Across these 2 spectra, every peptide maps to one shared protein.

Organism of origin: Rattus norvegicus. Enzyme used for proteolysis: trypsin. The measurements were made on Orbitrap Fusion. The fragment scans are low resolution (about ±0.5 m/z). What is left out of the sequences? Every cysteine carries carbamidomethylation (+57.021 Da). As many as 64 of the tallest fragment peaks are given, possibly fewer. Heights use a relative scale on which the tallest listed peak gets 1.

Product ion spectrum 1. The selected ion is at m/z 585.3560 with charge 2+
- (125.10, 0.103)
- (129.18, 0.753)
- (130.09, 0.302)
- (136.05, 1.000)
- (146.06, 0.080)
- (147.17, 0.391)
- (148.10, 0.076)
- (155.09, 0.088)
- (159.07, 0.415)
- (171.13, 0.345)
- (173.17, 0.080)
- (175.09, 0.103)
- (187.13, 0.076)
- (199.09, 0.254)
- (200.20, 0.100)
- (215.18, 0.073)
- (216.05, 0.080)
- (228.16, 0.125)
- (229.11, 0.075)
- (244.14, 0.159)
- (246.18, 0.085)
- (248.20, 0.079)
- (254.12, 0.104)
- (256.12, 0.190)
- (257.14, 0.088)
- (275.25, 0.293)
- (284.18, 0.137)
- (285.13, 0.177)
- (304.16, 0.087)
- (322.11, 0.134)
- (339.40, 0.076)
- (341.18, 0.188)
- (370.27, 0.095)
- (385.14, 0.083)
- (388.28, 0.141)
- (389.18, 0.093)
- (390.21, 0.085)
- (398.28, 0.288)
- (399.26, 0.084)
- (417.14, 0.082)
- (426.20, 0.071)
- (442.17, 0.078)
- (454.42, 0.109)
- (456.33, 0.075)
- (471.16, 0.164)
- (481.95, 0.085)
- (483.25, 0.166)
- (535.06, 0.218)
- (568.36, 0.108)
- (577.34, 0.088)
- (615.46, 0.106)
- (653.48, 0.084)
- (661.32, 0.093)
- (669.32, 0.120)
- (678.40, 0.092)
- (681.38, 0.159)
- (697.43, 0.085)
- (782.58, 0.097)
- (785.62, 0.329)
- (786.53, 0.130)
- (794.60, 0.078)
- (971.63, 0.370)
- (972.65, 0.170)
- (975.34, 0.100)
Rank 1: TPWGINIIKK
Match confidence: very high, 99%
Fragment assignments: 147.17 is y1+ +K | 275.25 is y2+ +K | 388.28 is y3+ +I | 615.46 is y5+ +NI | 785.62 is y7+ +GI | 971.63 is y8+ +W | 535.06 is y9++ +P | 199.09 is b2+ +TP | 385.14 is b3+ +W | 442.17 is b4+ +G | 669.32 is b6+ +IN | 782.58 is b7+ +I | 129.18 is y1-H2O+ | 370.27 is y3-H2O+ | 171.13 is a2+ | 159.07 is Imm-W | 786.53 is y7+ isotope | 972.65 is y8+ isotope

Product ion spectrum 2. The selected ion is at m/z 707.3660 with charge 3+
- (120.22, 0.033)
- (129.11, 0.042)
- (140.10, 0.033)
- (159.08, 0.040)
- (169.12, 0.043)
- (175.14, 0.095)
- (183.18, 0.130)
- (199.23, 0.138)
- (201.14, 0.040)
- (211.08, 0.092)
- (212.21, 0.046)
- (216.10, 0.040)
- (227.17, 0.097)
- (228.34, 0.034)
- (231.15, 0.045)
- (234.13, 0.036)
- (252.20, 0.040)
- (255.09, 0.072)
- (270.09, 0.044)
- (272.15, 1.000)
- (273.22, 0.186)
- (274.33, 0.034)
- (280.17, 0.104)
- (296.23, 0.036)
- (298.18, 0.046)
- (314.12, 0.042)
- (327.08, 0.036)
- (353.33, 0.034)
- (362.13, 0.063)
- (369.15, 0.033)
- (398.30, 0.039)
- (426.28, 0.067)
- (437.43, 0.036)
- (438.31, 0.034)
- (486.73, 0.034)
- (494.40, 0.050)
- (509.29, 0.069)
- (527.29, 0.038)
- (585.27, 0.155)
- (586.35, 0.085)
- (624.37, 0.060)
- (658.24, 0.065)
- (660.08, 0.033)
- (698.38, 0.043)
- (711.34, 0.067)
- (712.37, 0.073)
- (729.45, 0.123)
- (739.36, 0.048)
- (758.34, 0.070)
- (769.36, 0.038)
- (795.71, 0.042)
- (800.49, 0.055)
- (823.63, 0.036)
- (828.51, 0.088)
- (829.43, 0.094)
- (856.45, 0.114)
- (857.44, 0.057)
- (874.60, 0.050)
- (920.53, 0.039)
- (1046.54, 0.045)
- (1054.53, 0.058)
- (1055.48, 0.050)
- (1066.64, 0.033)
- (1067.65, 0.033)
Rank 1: APAWATMVPEPISALPTDPR
Match confidence: very high, 98%
Fragment assignments: 175.14 is y1+ +R | 272.15 is y2+ +P | 585.27 is y5+ +PTD | 698.38 is y6+ +L | 769.36 is y7+ +A | 856.45 is y8+ +S | 1066.64 is y10+ +PI | 169.12 is b2+ +AP | 426.28 is b4+ +AW | 729.45 is b7+ +ATM | 828.51 is b8+ +V | 1054.53 is b10+ +PE | 711.34 is b7-H2O+ | 159.08 is Imm-W | 857.44 is y8+ isotope

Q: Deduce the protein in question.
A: Rho GTPase activating protein 23 (Arhgap23, F1M2D4).